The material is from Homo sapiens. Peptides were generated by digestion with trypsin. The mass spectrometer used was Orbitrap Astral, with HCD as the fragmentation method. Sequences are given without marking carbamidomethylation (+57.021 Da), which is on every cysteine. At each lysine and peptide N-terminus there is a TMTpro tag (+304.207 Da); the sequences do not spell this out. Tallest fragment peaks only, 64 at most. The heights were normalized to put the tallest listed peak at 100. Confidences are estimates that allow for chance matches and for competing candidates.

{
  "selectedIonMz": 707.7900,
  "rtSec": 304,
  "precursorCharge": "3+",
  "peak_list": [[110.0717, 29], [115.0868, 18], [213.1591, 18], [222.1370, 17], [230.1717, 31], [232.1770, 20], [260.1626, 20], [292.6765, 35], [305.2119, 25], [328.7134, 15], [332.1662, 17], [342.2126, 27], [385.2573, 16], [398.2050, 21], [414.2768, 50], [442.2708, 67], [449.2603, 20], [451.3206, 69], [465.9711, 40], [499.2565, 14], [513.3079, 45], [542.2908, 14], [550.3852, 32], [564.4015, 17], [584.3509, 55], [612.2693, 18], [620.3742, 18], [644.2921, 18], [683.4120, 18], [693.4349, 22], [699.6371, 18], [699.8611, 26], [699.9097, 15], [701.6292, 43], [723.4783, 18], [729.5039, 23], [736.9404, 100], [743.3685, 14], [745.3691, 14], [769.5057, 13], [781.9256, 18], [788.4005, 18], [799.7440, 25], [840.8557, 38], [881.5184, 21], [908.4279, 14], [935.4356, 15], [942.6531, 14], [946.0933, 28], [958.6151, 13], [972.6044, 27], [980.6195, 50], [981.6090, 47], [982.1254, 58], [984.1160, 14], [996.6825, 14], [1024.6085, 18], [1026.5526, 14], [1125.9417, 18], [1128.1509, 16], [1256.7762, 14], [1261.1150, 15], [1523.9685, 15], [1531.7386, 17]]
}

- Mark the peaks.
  [(110.0717, "H immonium"), (292.6765, "b3^2"), (305.2119, "whole tag"), (342.2126, "b4^2"), (414.2768, "a1"), (442.2708, "b1"), (451.3206, "y1"), (513.3079, "b2"), (584.3509, "b3"), (683.4120, "b4"), (769.5057, "y8^2"), (1024.6085, "b7")]

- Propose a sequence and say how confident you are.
  HAAVLVETIKK (98%)

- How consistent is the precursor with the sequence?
  Referenced to the computed m/z of 707.7907, the error is -1.0 ppm.

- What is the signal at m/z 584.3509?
  m/z 584.3509 corresponds to b3, i.e. the first 3 residues (HAA), charge 1+.

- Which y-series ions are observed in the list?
  y1 and y8.